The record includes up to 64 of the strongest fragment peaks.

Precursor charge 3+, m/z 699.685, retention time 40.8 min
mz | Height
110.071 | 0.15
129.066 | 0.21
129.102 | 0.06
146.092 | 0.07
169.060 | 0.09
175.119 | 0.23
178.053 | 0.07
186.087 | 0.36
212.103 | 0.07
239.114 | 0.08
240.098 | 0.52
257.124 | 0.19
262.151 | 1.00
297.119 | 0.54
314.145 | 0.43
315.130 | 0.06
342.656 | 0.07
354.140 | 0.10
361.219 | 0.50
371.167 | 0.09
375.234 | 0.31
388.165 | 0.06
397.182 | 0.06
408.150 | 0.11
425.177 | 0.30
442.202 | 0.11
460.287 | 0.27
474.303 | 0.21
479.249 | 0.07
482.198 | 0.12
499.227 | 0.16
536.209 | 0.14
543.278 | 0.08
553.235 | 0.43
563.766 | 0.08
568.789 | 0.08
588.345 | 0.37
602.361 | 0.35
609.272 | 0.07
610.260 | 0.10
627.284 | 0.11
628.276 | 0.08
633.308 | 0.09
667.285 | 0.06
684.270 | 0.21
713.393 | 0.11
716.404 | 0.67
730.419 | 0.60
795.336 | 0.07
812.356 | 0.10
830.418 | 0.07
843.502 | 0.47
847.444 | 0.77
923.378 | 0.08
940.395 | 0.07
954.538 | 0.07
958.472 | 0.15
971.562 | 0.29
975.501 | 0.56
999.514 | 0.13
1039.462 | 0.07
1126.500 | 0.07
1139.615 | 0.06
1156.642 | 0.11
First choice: QQGGQQGQQ(deam)GQQLQQVISR [60%] / QQGGQQGQ(deam)QGQQLQQVISR [30%] / QQGGQQGQQGQQLQQVISR picked at isotope +1 [5%]
Protein match: (rape) hypothetical protein (DARMORV10_A01P18330.1, A0A816XTY0)
Position in protein: 133-151
Organism: Brassica napus
Fragment assignments for the first candidate: 175.119 [y1]; 186.087 [int QG]; 239.114 [b2-H2O]; 240.098 [b2-NH3]; 257.124 [b2]; 262.151 [y2]; 297.119 [b3-NH3]; 314.145 [b3]; 315.130 [int GQQ(deam)]; 354.140 [b4-NH3]; 371.167 [b4]; 375.234 [y3]; 442.202 [int QQGQ]; 474.303 [y4]; 482.198 [b5-NH3]; 499.227 [b5]; 602.361 [y5]; 609.272 [b6-H2O]; 610.260 [b6-NH3]; 627.284 [b6]; 667.285 [b7-NH3]; 713.393 [y6-NH3]; 730.419 [y6]; 795.336 [b8-NH3]; 812.356 [b8]; 843.502 [y7]; 954.538 [y8-NH3]; 971.562 [y8]; 1139.615 [y10-NH3]; 1156.642 [y10]

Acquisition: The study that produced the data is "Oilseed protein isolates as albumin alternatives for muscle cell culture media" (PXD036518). Recorded for this sample: organism: Brassica napus; material: rapeseed protein isolate; extract: alkaline extraction, acid precipitation, soluble at pH 7.2, ultrafiltration 3 kDa. The proteins had been digested by trypsin. The spectra come from Orbitrap Exploris 480, and fragmentation was by HCD.